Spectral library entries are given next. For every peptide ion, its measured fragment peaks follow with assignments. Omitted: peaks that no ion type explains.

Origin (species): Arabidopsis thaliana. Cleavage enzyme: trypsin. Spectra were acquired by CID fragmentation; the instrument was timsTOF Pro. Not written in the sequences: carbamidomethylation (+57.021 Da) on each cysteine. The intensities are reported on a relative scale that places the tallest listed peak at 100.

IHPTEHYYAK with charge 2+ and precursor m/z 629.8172
251.16 7 b2+
381.22 4 y3+
504.75 7 y8++
564.27 10 y9-H2O++
621.32 4 precursor-NH3++
687.37 4 a6+
697.35 4 b6-H2O+
715.37 8 b6+
792.38 2 y6-H2O+
1008.50 100 y8+
1041.50 2 b8+
1258.64 49 precursor+
Estimated confidence: 0.99

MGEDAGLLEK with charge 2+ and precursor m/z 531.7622
318.12 9 b3+
389.24 19 y3+
502.33 6 y4+
523.25 10 precursor-NH3++
541.35 10 y5-H2O+
559.35 32 y5+
630.39 32 y6+
745.42 71 y7+
856.46 4 y8-H2O+
874.44 11 y8+
913.48 5 y9-H2O+
931.49 100 y9+
Estimated confidence: 0.99

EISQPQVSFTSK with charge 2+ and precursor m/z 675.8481
216.10 1 int. SQ
225.12 2 b2-H2O+
243.13 2 b2+
312.17 3 b3-H2O+
329.19 3 int. ISQ
330.17 2 b3+
335.19 3 y3+
440.22 9 b4-H2O+
458.23 7 b4+
482.27 4 y4+
537.28 2 b5-H2O+
559.30 2 int. PQVSF
569.30 16 y5+
602.33 2 y11-H2O++
665.33 2 b6-H2O+
666.86 2 precursor-H2O++
667.34 6 precursor-NH3++
668.37 11 y6+
779.41 2 y7-NH3+
782.42 2 b7+
796.43 5 y7+
876.44 2 y8-NH3+
893.49 100 y8+
999.49 1 b9-NH3+
1004.53 7 y9-NH3+
1021.54 8 y9+
1091.55 2 y10-NH3+
1108.58 22 y10+
Estimated confidence: 0.99

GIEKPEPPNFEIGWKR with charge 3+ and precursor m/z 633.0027
424.73 5 b8++
468.26 4 y7++
546.32 37 y4+
565.29 5 y9-NH3++
610.81 3 b11-H2O++
622.34 37 y10++
622.84 43 y10++ iso1
654.36 23 b6+
659.41 36 y5+
677.85 5 y11-H2O++
788.46 12 y6+
790.93 3 y13-NH3++
797.90 5 b14++
855.45 3 y14-NH3++
935.52 14 y7+
962.51 14 b9+
1049.55 7 y8+
1146.63 7 y9+
1225.67 13 y10-H2O+
1469.77 53 y12+
1597.88 27 y13+
1897.02 100 precursor+
Estimated confidence: 0.99